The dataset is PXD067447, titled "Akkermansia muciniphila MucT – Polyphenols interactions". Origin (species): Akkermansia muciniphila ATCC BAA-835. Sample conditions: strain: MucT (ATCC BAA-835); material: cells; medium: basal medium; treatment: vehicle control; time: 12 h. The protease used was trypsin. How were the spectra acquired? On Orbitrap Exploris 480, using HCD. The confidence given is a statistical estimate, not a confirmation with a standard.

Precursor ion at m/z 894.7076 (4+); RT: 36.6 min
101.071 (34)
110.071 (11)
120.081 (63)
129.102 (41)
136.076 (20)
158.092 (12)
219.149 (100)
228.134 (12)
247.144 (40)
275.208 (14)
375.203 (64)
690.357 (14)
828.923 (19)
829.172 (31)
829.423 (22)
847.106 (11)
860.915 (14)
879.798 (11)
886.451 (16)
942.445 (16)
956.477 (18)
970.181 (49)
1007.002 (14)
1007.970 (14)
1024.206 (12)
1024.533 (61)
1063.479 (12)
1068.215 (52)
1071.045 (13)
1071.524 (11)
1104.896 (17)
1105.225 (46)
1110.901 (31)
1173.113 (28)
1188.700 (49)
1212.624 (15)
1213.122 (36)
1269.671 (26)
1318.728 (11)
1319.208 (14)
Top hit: FVQMYGDVVLGVQKTPDEDHEPFETAIAAIKK, 60% or none of these, 40%
Measured neutral mass: 3574.801 Da
Assigned peaks: [(101.071, "imm Q"), (110.071, "imm H"), (120.081, "imm F"), (129.102, "y1-H2O"), (136.076, "imm Y"), (219.149, "a2"), (247.144, "b2"), (275.208, "y2"), (375.203, "b3"), (1024.206, "y28+++"), (1188.700, "y11"), (1212.624, "y22++"), (1213.122, "y22++ 13C")]